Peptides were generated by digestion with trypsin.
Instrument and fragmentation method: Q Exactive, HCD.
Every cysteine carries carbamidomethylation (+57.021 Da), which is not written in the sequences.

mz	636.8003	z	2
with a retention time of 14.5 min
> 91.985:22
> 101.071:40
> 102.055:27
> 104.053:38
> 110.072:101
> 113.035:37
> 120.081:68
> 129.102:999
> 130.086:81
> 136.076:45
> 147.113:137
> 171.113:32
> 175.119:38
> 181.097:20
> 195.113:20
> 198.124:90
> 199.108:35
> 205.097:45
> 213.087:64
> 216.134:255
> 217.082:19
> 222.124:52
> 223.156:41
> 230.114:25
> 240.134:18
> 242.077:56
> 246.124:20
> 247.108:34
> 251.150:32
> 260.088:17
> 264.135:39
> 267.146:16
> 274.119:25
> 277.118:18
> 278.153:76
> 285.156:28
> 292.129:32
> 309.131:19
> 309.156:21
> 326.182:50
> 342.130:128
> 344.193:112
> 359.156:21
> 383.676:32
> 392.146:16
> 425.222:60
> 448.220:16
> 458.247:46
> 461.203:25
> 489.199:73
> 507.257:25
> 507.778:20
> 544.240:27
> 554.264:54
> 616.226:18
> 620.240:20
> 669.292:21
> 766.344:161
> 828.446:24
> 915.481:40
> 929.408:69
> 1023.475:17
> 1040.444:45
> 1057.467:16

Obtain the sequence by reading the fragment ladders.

Precursor m/z 636.8003, charge 2+, neutral mass 1271.586 Da.

y ladder, starting at 19.018 for water plus a proton, read from the C-terminus:
y1 147.113: +128.095 = K
y2 278.153: +131.040 = M
y3 425.222: +147.069 = F
y4 554.264: +129.042 = E
y5 669.292: +115.028 = D
y6 766.344: +97.052 = P
y7 929.408: +163.064 = Y
y8 1057.467: +128.059 = Q
Subtract the last y ion from the whole peptide (MH+): 215.13 = possibly K + S (order not shown)

b series (read from the N-terminus; start 1.007, a proton):
b2 216.134: +215.127 = possibly K + S (order not shown)
b3 344.193: +128.059 = Q
b4 507.257: +163.064 = Y

Putting the steps together: <gap 215.127>QYPDEFMK. This is not a full sequence.

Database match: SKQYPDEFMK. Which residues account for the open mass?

The gap of 215.127 is SK, calculated 215.127.
Total: 1271.586 Da calculated, 1271.586 Da from the precursor.

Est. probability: 99%
Matched peaks: 101.071: Imm-Q | 102.055: Imm-E | 104.053: Imm-M | 120.081: Imm-F | 129.102: y1-18 | 130.086: y1-17 | 136.076: Imm-Y | 147.113: y1 | 198.124: b2-18 | 199.108: b2-17 | 216.134: b2 | 278.153: y2 | 326.182: b3-18 | 342.130: internal-PDE | 344.193: b3 | 383.676: y6^2 | 392.146: internal-DEF | 425.222: y3 | 489.199: internal-PDEF | 507.257: b4 | 554.264: y4 | 620.240: internal-PDEFM | 669.292: y5 | 766.344: y6 | 929.408: y7 | 1040.444: y8-17 | 1057.467: y8